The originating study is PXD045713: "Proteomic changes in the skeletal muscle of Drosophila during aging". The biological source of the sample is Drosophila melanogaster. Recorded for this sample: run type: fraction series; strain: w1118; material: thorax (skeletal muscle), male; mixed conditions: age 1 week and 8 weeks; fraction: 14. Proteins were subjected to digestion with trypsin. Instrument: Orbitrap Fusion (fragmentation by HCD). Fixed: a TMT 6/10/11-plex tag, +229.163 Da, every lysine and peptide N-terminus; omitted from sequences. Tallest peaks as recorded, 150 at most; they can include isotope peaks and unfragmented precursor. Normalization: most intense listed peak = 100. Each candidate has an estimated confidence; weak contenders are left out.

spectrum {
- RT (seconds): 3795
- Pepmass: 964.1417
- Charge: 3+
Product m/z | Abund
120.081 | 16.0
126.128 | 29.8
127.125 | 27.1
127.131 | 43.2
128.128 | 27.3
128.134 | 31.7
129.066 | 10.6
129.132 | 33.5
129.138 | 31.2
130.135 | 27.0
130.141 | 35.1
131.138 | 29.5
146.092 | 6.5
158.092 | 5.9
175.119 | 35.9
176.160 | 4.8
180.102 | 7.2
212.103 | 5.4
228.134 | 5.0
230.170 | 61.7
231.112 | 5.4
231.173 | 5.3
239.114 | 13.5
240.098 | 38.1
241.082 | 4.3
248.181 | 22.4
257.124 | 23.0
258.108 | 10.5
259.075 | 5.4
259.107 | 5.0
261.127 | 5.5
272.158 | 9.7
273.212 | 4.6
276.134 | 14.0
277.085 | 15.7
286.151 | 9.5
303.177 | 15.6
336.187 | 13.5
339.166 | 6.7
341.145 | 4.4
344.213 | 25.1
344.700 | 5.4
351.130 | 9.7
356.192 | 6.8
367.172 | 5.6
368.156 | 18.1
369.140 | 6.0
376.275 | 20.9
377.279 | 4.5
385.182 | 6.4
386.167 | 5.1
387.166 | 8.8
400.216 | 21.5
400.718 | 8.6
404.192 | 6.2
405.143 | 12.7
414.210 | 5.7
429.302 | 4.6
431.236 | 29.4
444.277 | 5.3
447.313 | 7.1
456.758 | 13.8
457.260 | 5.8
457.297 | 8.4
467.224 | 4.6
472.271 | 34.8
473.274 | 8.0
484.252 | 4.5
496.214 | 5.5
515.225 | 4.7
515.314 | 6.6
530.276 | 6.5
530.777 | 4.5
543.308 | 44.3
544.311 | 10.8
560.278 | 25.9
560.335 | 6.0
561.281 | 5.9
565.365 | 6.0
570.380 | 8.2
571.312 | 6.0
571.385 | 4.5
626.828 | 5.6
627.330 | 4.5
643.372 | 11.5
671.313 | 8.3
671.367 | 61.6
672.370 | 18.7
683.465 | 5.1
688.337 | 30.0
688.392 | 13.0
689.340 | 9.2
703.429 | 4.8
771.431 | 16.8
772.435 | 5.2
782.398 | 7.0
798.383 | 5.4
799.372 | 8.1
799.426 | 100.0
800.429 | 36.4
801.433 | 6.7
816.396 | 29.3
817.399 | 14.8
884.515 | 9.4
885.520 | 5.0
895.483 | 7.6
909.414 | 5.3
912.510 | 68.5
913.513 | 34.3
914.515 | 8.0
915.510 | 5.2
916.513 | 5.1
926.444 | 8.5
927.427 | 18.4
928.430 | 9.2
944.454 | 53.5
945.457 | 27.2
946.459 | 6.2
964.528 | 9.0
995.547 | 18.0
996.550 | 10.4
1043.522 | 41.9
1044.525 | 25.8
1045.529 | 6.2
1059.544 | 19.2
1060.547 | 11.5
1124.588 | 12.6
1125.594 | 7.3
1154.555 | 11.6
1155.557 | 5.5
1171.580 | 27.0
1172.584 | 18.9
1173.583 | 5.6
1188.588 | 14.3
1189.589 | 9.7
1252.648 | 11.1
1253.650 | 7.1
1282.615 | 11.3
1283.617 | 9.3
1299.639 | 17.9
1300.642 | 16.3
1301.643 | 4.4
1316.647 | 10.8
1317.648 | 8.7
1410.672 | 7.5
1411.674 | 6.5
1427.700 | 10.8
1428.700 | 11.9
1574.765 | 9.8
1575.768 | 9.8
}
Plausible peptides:
  NQAQQLM(ox)EQFQQQVQQQEQQR (confidence 99%)
Error: +1.5 ppm | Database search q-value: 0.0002 | Species: Drosophila melanogaster | Observed mass: 2889.403 Da
What each peak is:
y1	175.119
y2	303.177
y3	431.236
y4	560.278
y5	688.337
y6	816.396
y7	944.454
y8	1043.522
y9	1171.580
y10	1299.639
y11	1427.700
y12	1574.765
b1	344.213
b2	472.271
b3	543.308
b4	671.367
b5	799.426
b6	912.510
b7	1059.544
b8	1188.588
b9	1316.647
y1-NH3	158.092
y2-NH3	286.151
y3-NH3	414.210
y5-NH3	671.313
y6-H2O	798.383
y6-NH3	799.372
y7-H2O	926.444
y7-NH3	927.427
y9-NH3	1154.555
y10-NH3	1282.615
y11-NH3	1410.672
b5-NH3	782.398
b6-NH3	895.483
b7-CH4SO	995.547
b8-CH4SO	1124.588
b9-CH4SO	1252.648
a2	444.277
a3	515.314
a4	643.372
a5	771.431
a6	884.515
QV internal	228.134
EQ-H2O internal	240.098
QQ internal	257.124
EQ internal	258.108
M(ox)E-H2O internal	259.075
LM(ox) internal	261.127
QF internal	276.134
M(ox)E internal	277.085
QQV internal	356.192
QQE-H2O internal	368.156
QQQ internal	385.182
QQE internal	386.167
QFQ internal	404.192
M(ox)EQ internal	405.143
QQQV internal	484.252
imm. F	120.081
intact tag	230.170
tag reporter	126.128
tag reporter	127.125
tag reporter	127.131
tag reporter	128.128
tag reporter	128.134
tag reporter	129.132
tag reporter	129.138
tag reporter	130.135
tag reporter	130.141
tag reporter	131.138
intact tag M+1	231.173
b2 M+1	473.274
b3 M+1	544.311
y4 M+1	561.281
b4 M+1	672.370
y5 M+1	689.340
a5 M+1	772.435
b5 M+1	800.429
b5 M+2	801.433
y6 M+1	817.399
a6 M+1	885.520
b6 M+1	913.513
b6 M+2	914.515
b6 M+3	915.510
y7-NH3 M+1	928.430
y7 M+1	945.457
y7 M+2	946.459
b7-CH4SO M+1	996.550
y8 M+1	1044.525
y8 M+2	1045.529
b7 M+1	1060.547
b8-CH4SO M+1	1125.594
y9-NH3 M+1	1155.557
y9 M+1	1172.584
y9 M+2	1173.583
b8 M+1	1189.589
b9-CH4SO M+1	1253.650
y10-NH3 M+1	1283.617
y10 M+1	1300.642
y10 M+2	1301.643
b9 M+1	1317.648
y11-NH3 M+1	1411.674
y11 M+1	1428.700
y12 M+1	1575.768